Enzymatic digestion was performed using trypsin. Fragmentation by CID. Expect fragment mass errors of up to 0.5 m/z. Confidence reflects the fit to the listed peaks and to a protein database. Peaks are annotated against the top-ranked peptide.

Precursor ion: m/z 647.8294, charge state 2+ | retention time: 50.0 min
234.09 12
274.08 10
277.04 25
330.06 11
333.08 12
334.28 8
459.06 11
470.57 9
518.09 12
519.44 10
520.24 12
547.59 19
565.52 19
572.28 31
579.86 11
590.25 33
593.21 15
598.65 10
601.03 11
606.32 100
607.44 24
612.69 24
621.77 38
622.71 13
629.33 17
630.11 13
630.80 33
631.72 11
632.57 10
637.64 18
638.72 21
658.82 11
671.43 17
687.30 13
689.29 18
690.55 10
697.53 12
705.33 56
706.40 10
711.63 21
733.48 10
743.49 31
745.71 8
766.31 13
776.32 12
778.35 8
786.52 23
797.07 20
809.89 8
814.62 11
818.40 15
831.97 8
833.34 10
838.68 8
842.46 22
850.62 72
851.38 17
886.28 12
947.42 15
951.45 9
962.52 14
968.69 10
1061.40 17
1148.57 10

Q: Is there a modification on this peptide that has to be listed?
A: No, there is none to report.

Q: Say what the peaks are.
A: 234.09 (y2) | 333.08 (y3) | 606.32 (y6) | 705.33 (y7) | 818.40 (y8) | 947.42 (y9) | 590.25 (b5) | 689.29 (b6) | 776.32 (b7) | 833.34 (b8) | 962.52 (b9) | 1061.40 (b10) | 687.30 (y7-H2O) | 330.06 (b3-H2O) | 459.06 (b4-H2O) | 572.28 (b5-H2O) | 1148.57 (b11 or y11-NH3) | 638.72 (precursor-H2O^2+) | 607.44 (y6 isotope) | 706.40 (y7 isotope)

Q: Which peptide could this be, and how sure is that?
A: EAFELVSGEVSK
Match confidence: 99%

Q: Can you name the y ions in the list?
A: y2, y3, y6, y7, y8 and y9.

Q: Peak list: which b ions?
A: b5, b6, b7, b8, b9 and b10.